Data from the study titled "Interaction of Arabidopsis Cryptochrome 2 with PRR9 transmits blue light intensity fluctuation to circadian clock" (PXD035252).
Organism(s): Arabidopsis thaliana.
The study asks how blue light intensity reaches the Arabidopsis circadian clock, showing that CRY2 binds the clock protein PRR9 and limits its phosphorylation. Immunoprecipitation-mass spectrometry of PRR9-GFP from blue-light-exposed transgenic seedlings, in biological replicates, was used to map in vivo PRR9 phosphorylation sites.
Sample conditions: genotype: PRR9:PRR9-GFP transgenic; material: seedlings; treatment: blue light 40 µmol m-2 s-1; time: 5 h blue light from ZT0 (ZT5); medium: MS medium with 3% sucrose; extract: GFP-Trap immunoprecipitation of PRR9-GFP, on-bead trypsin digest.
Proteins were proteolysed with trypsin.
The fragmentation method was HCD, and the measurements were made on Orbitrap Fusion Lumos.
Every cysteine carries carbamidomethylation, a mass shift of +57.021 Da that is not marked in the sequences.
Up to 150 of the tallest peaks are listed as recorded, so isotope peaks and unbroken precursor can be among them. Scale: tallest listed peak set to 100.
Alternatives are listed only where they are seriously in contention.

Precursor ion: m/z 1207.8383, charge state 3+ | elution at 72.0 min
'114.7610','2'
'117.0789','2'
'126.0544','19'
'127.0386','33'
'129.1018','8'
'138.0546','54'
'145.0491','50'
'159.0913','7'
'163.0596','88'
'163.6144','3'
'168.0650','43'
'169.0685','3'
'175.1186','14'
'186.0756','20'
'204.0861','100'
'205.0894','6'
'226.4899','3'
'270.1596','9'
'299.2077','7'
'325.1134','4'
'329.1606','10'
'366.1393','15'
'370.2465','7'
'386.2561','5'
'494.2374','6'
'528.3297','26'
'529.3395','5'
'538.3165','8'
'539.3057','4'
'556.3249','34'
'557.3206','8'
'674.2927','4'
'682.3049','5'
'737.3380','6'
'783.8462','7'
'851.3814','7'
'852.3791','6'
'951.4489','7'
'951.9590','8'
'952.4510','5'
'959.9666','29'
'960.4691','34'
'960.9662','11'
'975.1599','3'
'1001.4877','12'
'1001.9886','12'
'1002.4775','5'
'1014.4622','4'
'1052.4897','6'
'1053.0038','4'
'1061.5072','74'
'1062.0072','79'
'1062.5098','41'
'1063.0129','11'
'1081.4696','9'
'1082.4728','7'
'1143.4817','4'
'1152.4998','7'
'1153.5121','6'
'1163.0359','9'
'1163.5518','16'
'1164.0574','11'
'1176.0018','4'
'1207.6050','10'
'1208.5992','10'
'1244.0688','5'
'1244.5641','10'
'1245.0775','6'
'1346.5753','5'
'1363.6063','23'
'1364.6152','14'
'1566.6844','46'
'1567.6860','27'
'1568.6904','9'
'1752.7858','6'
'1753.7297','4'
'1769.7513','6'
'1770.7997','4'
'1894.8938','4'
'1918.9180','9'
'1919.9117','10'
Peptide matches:
1. KVAAWPN[Glycan:HexNAc2Hex8]ATENGWGFDR | 90%
Modified residues: an N-glycan of composition HexNAc2Hex8 on N7 | Molecular formula: C151H229N27O75 | Precursor mass error: -0.1 ppm | Explained intensity: 61% | Backbone bonds with an ion: 9 of 16 | Precursor neutral mass: 3620.493 Da
Peak annotations:
138.05  HexNAc fragment
159.09  imm. W
168.07  HexNAc-2H2O
169.07  HexNAc-2H2O 13C
175.12  y(1)
186.08  HexNAc-H2O
204.09  HexNAc
205.09  HexNAc 13C
299.21  b(3)
329.16  AAW internal
366.14  HexHexNAc
370.25  b(4)
494.24  y(4)
528.33  a(5)
538.32  b(5)-H2O
556.32  b(5)
682.30  y(12)^2+
737.34  y(6)
851.38  y(7)
852.38  y(7) 13C
959.97  Y0^2+
960.47  Y0^2+ 13C
960.97  Y0^2+ 13C2
1061.51  Y1^2+
1062.01  Y1^2+ 13C
1062.51  Y1^2+ 13C2
1063.01  Y1^2+ 13C3
1081.47  y(9)
1082.47  y(9) 13C
1152.50  y(10)
1153.51  y(10) 13C
1163.04  Y2^2+
1244.07  Y3^2+
1244.56  Y3^2+ 13C
1346.58  y(12)-NH3
1363.61  y(12)
1364.62  y(12) 13C
1918.92  Y0
1919.91  Y0 13C